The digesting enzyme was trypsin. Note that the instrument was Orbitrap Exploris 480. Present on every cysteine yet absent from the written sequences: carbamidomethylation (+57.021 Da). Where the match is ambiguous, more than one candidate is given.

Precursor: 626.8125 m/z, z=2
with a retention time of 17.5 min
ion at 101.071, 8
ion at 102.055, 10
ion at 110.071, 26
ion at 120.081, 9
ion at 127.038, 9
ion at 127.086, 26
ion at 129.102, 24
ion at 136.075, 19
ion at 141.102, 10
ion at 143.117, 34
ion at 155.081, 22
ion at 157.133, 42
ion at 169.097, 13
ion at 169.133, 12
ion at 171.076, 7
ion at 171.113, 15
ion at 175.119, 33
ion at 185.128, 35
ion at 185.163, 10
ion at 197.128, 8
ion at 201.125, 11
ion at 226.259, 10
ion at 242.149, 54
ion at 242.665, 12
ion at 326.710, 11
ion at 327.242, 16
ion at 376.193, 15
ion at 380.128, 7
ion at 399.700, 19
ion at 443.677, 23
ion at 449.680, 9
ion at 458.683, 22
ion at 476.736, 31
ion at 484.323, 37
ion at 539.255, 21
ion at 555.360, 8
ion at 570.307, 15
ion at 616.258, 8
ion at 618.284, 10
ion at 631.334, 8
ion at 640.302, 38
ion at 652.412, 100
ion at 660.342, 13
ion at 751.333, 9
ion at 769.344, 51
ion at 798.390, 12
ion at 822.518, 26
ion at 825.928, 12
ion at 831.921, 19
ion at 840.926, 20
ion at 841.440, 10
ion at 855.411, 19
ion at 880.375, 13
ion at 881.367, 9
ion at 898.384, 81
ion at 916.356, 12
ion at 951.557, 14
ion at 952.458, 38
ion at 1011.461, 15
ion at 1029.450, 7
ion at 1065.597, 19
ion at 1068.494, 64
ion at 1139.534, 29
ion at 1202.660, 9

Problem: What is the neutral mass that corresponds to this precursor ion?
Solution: The value is 1251.610 Da, the product of (m/z − 1.00728) and 2.

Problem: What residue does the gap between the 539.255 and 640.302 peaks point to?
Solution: Spacing 101.047 -> threonine (T), residue mass 101.048.

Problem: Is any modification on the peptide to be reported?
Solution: None.

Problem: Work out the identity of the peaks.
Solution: immonium E = 102.06, immonium Y = 136.08, a2 = 157.13, y1 = 175.12, b2 = 185.13, b3 = 242.15, y3 = 376.19, y4 = 539.26, y5 = 640.30, y6-H2O = 751.33, y6 = 769.34, y7-H2O = 880.38, y7-NH3 = 881.37, y7 = 898.38, y8 = 1011.46, y9 = 1068.49, y10 = 1139.53

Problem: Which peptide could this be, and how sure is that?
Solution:
1. LAGLEETYSNR [very strong]

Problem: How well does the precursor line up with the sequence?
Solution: The error is +0.7 ppm, given a calculated m/z of 626.8120.

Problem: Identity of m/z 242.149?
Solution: The annotation at m/z 242.149 is b3, which stands for the first 3 residues (LAG), charge 1+.